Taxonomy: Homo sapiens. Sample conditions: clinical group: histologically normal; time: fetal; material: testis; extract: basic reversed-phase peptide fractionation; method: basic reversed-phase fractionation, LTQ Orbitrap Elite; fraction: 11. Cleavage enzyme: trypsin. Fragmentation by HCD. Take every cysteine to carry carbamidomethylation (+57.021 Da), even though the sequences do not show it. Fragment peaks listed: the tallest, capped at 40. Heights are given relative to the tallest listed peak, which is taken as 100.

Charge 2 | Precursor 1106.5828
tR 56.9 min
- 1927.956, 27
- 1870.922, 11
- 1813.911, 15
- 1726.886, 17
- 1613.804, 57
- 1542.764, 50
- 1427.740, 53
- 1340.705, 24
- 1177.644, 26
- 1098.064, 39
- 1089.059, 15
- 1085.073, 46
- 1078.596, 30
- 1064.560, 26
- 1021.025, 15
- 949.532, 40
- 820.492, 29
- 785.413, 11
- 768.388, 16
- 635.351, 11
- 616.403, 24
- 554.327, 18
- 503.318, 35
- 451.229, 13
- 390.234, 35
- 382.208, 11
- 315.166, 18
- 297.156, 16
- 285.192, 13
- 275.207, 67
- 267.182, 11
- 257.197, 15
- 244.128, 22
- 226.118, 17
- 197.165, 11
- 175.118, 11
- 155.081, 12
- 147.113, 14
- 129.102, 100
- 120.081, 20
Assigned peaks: y1 (147.113) | y2 (275.207) | y3 (390.234) | y4 (503.318) | y5 (616.403) | y7 (820.492) | y8 (949.532) | y9 (1064.560) | y10 (1177.644) | y11 (1340.705) | y12 (1427.740) | y13 (1542.764) | y14 (1613.804) | y15 (1726.886) | y16 (1813.911) | y18 (1927.956) | y19 2+ (1021.025) | b2 (285.192) | b8 (785.413) | y1-H2O (129.102) | b2-H2O (267.182) | b4-NH3 (382.208) | b8-NH3 (768.388) | a2 (257.197) | p-NH3 2+ (1098.064) | internal-DK (244.128) | internal-LGGS (315.166) | imm F (120.081)
Candidate sequences: {"(carb)-KLGGSLADSYLDEGFLLDKK": 0.99}
Mods: carbamylation on the N-terminus
Calculated monoisotopic mass: 2211.1423 Da
Mass error: +3.9 ppm
Intensity explained: 80%
Bond coverage: 17 of 19
Protein match: T-complex protein 1 subunit beta (CCT2, P78371)
Observed mass: 2211.151 Da